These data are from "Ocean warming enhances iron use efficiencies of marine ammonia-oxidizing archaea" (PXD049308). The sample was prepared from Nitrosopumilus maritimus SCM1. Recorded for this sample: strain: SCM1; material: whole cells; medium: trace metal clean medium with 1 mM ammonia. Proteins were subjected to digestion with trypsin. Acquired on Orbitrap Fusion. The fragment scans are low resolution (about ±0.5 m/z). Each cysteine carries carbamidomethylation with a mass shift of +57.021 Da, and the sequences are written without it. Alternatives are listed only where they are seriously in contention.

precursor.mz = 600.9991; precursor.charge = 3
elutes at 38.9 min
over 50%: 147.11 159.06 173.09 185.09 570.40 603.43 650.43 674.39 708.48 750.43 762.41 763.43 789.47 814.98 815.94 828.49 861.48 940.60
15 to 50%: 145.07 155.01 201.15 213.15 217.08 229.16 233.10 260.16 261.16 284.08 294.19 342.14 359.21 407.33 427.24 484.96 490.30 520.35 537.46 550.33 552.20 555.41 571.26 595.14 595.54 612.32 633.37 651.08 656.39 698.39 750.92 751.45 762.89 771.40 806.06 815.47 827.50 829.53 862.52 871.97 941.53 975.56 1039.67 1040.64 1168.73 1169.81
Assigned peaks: y1 147.11, y2 260.16, y3 359.21, y5 570.40, y6 698.39, y7 827.50, y8 940.60, y9 1039.67, y9++ 520.35, y10 1168.73, y11++ 650.43, y13++ 750.43, y14++ 814.98, b2 173.09, b6 633.37, b7 762.41, b8 861.48, b10++ 552.20, b14++ 771.40, y14-H2O++ 806.06, b3-H2O 284.08, a2 145.07, b14-NH3++ or b14-H2O++ 762.89, prec-H2O+++ 595.14, y5 iso1 571.26, b8 iso1 862.52, y8 iso1 941.53, y9 iso1 1040.64, y10 iso1 1169.81
Assignment: ATESIMEVLEKPNVLK
Est. probability: 99%
PTMs: none; Formula: C79H137N19O26S; Bonds covered: 12 of 15; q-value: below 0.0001; Protein match: Threonine synthase (Nmar_1549, A9A4Z1); Residues: 378-393; Observed mass: 1799.975 Da; Order not shown by the fragments: A1-T2, S4-I5, P12-N13